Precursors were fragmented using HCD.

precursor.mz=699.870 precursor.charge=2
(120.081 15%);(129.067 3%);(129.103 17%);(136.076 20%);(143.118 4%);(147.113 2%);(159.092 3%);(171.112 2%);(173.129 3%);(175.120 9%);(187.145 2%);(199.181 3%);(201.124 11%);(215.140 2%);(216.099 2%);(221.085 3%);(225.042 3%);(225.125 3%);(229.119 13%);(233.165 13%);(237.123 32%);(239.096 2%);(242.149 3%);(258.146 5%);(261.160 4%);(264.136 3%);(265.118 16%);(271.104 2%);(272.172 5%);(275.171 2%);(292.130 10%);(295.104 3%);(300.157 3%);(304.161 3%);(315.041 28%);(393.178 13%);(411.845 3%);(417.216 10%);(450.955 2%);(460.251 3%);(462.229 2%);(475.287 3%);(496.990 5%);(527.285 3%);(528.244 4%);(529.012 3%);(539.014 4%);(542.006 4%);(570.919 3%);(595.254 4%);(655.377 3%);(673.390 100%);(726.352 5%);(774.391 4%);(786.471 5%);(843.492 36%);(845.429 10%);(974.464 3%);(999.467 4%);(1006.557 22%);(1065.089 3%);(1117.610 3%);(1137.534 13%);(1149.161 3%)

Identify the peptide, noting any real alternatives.
1. TYQYGIPTSLQK | 99%

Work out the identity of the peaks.
129.103 y1-H2O+, 136.076 immonium Y, 143.118 internal GI-CO, 147.113 y1+, 171.112 internal GI, 173.129 internal SL-CO, 201.124 internal SL, 237.123 a2+, 242.149 internal LQ, 258.146 y2-NH3+, 264.136 internal YQ-CO, 265.118 b2+, 275.171 y2+, 292.130 internal YQ, 393.178 b3+, 475.287 y4+, 527.285 internal PTSLQ, 595.254 b5-H2O+, 655.377 y6-H2O+, 673.390 y6+, 726.352 b6+, 786.471 y7+, 843.492 y8+, 1006.557 y9+

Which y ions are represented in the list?
y1, y2, y4, y6, y7, y8 and y9.

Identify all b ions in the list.
b2, b3 and b6.

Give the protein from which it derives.
Trehalase (TREH, O43280), residues 446 to 457.